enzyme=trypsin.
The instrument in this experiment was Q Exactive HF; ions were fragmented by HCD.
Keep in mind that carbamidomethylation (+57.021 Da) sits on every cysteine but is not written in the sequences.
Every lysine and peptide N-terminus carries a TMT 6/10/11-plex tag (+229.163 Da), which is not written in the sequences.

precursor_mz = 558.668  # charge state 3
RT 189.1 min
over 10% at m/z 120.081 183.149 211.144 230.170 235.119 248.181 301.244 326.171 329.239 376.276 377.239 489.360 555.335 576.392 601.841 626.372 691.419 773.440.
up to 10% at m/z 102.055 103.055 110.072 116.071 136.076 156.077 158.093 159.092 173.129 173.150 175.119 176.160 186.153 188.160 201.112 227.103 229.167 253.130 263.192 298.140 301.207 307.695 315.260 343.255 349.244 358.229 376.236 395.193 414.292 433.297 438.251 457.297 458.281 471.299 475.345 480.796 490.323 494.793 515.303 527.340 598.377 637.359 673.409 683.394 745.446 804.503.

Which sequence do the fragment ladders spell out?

Precursor m/z 558.668 at 3+ works out to 1672.982 Da neutral mass.

y ladder, read from the C-terminal end, beginning with water plus a proton (19.018):
y1 376.276: +357.258 = K(+229.16)
y2 489.360: +113.084 = L/I
y3 576.392: +87.032 = S
y4 691.419: +115.027 = D
y5 804.503: +113.084 = L/I
From the last y ion to the whole peptide (MH+): 869.49 = a gap, not read here

Reading the b ions from the N-terminus, with a proton (1.007) as the start:
b1 329.239: +328.232 = V with the terminal +229.16
b3 555.335: +226.096 = tentatively E + P, order unknown
b4 626.372: +71.037 = A
b5 773.440: +147.068 = F

The complement of y 804.503 lies 97.05 from b 773.440: P

Result: V{226.096}AFPLDSLK, incomplete where a mass is shown. Each L may be isoleucine.

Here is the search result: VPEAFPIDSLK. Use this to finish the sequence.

PE weighs 226.095, for the gap of 226.096.
Calculated mass 1672.981 Da; observed 1672.982 Da.

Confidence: 99%
Fragment matches:
376.28  y1
489.36  y2
576.39  y3
691.42  y4
804.50  y5
329.24  b1
555.34  b3
626.37  b4
773.44  b5
673.41  y4-H2O
301.24  a1
527.34  a3
598.38  a4
745.45  a5
183.15  int(PI-CO)
211.14  int(PI)
227.10  int(PE)
298.14  int(PEA)
326.17  int(PID)
102.06  immonium E
120.08  immonium F
230.17  cleaved tag